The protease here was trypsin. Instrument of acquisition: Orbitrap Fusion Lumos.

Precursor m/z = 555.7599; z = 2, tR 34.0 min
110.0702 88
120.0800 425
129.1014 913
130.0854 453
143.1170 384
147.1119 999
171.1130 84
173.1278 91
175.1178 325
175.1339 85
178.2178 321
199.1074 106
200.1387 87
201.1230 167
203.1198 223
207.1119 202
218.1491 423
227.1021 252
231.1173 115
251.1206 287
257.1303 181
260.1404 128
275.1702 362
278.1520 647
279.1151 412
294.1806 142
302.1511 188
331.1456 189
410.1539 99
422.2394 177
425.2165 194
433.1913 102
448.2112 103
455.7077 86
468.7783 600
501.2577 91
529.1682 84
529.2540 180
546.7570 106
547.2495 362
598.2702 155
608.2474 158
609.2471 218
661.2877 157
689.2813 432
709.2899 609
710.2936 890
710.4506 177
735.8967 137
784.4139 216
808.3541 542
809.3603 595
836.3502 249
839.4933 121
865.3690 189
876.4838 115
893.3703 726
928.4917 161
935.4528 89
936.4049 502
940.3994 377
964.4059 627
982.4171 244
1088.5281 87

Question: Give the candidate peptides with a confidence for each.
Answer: REGWC(cam)FGAK
Conf.: 0.99

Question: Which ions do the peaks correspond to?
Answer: immonium F = 120.0800, y1-H2O = 129.1014, y1-NH3 = 130.0854, y1 = 147.1119, y2-H2O = 200.1387, y2-NH3 = 201.1230, y2 = 218.1491, y3 = 275.1702, y4 = 422.2394, a4 = 501.2577, b4 = 529.2540, prec-H2O(2+) = 546.7570, prec-NH3(2+) = 547.2495, a5 = 661.2877, b5 = 689.2813, a6 = 808.3541, b6 = 836.3502, b7 = 893.3703, y8-H2O = 936.4049, b8 = 964.4059

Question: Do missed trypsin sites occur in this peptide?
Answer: 1 missed, following R1.

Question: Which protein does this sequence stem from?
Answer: Proline dehydrogenase 1, mitochondrial (PRODH, O43272), residues 432 to 440.

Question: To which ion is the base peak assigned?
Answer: The peak at m/z 147.1119 is assigned to y1, which represents the last residue (K), charge 1+.